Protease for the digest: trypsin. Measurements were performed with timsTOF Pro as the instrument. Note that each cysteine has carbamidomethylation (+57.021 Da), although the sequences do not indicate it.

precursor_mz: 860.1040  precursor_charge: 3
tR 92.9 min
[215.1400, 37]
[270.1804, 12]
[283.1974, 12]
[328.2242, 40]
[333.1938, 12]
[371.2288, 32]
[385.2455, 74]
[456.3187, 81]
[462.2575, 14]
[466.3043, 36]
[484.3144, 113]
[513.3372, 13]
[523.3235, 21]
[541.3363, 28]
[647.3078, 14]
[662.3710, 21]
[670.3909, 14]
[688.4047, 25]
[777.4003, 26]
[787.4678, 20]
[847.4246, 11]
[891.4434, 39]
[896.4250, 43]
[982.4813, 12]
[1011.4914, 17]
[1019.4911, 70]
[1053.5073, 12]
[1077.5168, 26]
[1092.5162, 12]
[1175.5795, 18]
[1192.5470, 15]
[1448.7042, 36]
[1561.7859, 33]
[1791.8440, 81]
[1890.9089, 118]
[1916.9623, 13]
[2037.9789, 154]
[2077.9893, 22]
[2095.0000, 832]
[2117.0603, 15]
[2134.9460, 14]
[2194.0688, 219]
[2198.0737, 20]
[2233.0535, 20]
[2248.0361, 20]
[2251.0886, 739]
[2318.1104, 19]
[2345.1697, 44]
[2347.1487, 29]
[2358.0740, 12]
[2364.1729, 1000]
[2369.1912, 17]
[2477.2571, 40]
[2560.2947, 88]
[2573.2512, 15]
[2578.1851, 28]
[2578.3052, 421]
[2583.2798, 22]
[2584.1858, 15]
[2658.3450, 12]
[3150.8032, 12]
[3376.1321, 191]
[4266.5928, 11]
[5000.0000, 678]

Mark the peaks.
462.2575 (y4) | 662.3710 (y6) | 777.4003 (y7) | 891.4434 (y8) | 1077.5168 (y9) | 1192.5470 (y10) | 1448.7042 (y12) | 1561.7859 (y13) | 1791.8440 (y15) | 896.4250 (y15 2+) | 1890.9089 (y16) | 2037.9789 (y17) | 1019.4911 (y17 2+) | 2095.0000 (y18) | 2194.0688 (y19) | 2251.0886 (y20) | 2364.1729 (y21) | 2477.2571 (y22) | 215.1400 (b2) | 328.2242 (b3) | 385.2455 (b4) | 484.3144 (b5) | 541.3363 (b6) | 688.4047 (b7) | 787.4678 (b8) | 2117.0603 (b19) | 2077.9893 (y18-NH3) | 2347.1487 (y21-NH3) | 466.3043 (b5-H2O) | 523.3235 (b6-H2O) | 670.3909 (b7-H2O) | 456.3187 (a5) | 513.3372 (a6) | 2578.3052 (parent) | 270.1804 (int LGV)

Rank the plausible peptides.
TLLGVGFVDDLKQDWNDTVSDIK
Assignment confidence: high, 99%

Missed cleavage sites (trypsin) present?
1 in total, after K12.

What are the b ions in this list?
b2, b3, b4, b5, b6, b7, b8 and b19.

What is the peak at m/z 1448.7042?
The peak at m/z 1448.7042 belongs to y12, i.e. the last 12 residues (KQDWNDTVSDIK), charge 1+.